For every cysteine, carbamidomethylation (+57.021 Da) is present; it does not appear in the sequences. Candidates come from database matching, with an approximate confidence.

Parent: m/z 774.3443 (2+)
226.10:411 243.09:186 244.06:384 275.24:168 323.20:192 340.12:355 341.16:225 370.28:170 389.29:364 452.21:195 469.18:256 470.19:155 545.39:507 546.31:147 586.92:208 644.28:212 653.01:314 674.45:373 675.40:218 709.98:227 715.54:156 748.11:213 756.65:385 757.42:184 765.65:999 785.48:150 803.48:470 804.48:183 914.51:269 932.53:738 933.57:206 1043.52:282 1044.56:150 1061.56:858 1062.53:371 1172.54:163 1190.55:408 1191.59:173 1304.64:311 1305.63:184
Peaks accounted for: 275.24 -> y2, 389.29 -> y3, 545.39 -> y5, 674.45 -> y6, 803.48 -> y7, 932.53 -> y8, 1061.56 -> y9, 1190.55 -> y10, 1304.64 -> y11, 653.01 -> y11++, 709.98 -> y12++, 244.06 -> b2, 785.48 -> y7-H2O, 914.51 -> y8-H2O, 1043.52 -> y9-H2O, 1172.54 -> y10-H2O, 586.92 -> y10-H2O++, 226.10 -> b2-H2O, 340.12 -> b3-H2O, 469.18 -> b4-H2O, 765.65 -> p-H2O++, 546.31 -> y5 13C, 804.48 -> y7 13C, 933.57 -> y8 13C, 1062.53 -> y9 13C, 1191.59 -> y10 13C, 1305.63 -> y11 13C
Likeliest peptide: ENNEEEEEGVNKK
Estimated confidence: very strong, 99%
Elemental formula: C61H98N18O29
Calculated mass: 1546.6747 Da
Precursor mass error: -0.4 ppm
Backbone bonds with an ion: 10 of 12
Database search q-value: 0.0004
Measured neutral mass: 1546.674 Da

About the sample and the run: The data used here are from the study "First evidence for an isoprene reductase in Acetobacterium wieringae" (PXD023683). Sample details: organism: enrichment culture (Acetobacterium wieringae and Comamonas sp.); material: cells; medium: H2/bicarbonate minimal medium; treatment: isoprene; time: 10 days. Proteins were proteolysed with trypsin. Instrument used: Orbitrap Fusion Lumos. Fragmentation used: HCD. Fragment masses are of low resolution, good to about 0.5 m/z.